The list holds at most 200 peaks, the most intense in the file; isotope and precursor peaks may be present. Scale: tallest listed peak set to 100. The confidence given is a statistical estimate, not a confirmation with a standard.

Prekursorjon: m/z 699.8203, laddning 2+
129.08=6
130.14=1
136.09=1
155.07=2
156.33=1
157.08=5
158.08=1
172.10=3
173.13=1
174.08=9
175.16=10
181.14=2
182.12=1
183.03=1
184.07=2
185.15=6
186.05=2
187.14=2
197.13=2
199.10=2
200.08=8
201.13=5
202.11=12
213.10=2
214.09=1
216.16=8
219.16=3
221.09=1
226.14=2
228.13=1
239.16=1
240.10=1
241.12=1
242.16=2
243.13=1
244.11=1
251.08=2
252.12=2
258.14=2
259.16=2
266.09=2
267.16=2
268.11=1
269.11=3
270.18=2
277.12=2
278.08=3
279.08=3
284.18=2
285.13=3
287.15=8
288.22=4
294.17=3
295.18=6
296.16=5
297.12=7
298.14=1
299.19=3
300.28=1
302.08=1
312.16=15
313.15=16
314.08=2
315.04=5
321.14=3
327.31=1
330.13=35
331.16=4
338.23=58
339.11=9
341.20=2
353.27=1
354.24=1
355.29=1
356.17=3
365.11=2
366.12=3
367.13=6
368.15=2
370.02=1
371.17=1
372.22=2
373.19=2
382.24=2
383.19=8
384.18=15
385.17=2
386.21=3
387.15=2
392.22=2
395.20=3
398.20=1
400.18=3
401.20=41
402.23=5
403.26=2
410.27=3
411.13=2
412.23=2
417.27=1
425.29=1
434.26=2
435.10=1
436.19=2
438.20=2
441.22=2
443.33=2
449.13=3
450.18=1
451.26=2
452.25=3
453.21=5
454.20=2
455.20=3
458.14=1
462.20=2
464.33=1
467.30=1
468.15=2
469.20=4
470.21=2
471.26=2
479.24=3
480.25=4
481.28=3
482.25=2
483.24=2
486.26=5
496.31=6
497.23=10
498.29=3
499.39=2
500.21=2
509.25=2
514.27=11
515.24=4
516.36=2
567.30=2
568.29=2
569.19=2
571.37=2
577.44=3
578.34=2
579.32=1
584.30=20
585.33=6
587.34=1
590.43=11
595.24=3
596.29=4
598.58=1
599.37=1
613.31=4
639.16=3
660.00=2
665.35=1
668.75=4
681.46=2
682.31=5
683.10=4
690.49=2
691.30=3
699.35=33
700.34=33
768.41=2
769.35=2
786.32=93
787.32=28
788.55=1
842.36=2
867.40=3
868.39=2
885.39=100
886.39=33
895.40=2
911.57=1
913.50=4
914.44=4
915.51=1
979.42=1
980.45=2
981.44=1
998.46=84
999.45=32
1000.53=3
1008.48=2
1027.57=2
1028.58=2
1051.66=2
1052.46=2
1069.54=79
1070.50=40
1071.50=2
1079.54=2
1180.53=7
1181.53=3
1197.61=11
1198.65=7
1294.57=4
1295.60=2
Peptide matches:
1. NSQALVSDMDYR (secure)
Mods: none
Precursor error: +1.1 ppm
Backbone bonds with an ion: 9 of 11
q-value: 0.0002
Measured neutral mass: 1397.626 Da
Stretches of unproven order: N1-S2, S7-D8
Labelled peaks:
- 175.16: y(1)
- 338.23: y(2)
- 453.21: y(3)
- 584.30: y(4)
- 786.32: y(6)
- 885.39: y(7)
- 998.46: y(8)
- 1069.54: y(9)
- 1197.61: y(10)
- 202.11: b(2)
- 330.13: b(3)
- 401.20: b(4)
- 514.27: b(5)
- 613.31: b(6)
- 321.14: y(2)-NH3
- 867.40: y(7)-H2O
- 1180.53: y(10)-NH3
- 590.43: y(10)-H2O++
- 184.07: b(2)-H2O
- 185.15: b(2)-NH3
- 312.16: b(3)-H2O
- 313.15: b(3)-NH3
- 383.19: b(4)-H2O
- 384.18: b(4)-NH3
- 496.31: b(5)-H2O
- 497.23: b(5)-NH3
- 595.24: b(6)-H2O
- 596.29: b(6)-NH3
- 174.08: a(2)
- 486.26: a(5)
- 385.17: b(4)-NH3 isotope
- 402.23: b(4) isotope
- 454.20: y(3) isotope
- 498.29: b(5)-NH3 isotope
- 515.24: b(5) isotope
- 787.32: y(6) isotope
- 886.39: y(7) isotope
- 999.45: y(8) isotope
- 1070.50: y(9) isotope
- 1181.53: y(10)-NH3 isotope
- 1198.65: y(10) isotope

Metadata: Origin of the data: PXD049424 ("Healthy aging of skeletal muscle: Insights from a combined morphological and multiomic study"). Taxon: Homo sapiens. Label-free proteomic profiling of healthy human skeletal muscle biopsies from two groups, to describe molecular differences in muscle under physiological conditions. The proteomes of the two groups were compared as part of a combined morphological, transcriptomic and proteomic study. The sample: material: skeletal muscle biopsy; clinical group: healthy (no neuromuscular disorder); extract: whole tissue protein lysate, tryptic digest. Peptides were generated by digestion with trypsin. The fragmentation method was HCD, and the measurements were made on Orbitrap Fusion Lumos. Low-resolution MS/MS; allow 0.5 m/z on fragment masses.